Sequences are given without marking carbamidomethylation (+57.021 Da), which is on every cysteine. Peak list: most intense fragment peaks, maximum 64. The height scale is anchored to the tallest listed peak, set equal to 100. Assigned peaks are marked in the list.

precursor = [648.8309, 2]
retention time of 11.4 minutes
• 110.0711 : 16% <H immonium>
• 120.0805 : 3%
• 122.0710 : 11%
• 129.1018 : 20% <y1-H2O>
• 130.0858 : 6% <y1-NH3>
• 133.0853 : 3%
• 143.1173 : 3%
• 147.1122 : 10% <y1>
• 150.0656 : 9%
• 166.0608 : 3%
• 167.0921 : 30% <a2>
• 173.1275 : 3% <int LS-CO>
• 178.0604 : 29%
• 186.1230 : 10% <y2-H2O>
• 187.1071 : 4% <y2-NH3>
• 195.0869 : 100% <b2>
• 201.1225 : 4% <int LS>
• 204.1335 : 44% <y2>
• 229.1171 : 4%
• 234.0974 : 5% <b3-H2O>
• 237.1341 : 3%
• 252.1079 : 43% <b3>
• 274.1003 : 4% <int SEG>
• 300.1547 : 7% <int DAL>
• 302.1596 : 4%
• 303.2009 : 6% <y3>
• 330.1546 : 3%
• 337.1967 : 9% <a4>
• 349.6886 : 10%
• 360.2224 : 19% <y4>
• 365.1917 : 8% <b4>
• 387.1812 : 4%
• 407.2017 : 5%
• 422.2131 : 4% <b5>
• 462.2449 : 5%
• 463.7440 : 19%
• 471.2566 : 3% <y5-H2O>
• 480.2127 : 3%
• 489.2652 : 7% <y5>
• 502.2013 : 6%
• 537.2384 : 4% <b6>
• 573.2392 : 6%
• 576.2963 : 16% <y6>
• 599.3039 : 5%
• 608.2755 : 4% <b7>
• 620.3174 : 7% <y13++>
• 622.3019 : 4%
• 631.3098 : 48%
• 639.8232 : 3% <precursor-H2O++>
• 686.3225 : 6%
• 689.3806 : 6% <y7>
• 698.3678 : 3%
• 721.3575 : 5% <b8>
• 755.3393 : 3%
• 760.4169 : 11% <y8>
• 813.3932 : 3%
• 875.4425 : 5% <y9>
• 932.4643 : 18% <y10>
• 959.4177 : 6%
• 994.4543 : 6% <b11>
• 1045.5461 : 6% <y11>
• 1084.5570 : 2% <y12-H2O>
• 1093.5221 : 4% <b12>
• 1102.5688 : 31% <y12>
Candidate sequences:
- GHGLGDALSEGVGK | almost certain, 99%
PTMs: none
Elemental formula: C54H89N17O20
Monoisotopic mass: 1295.6470 Da
Bonds covered: 13 of 13
Organism: Homo sapiens
Observed mass: 1295.647 Da
Order not shown by the fragments: none

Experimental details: The specimen is from Homo sapiens. Conditions of this sample: material: sweat. Fragmentation used: HCD.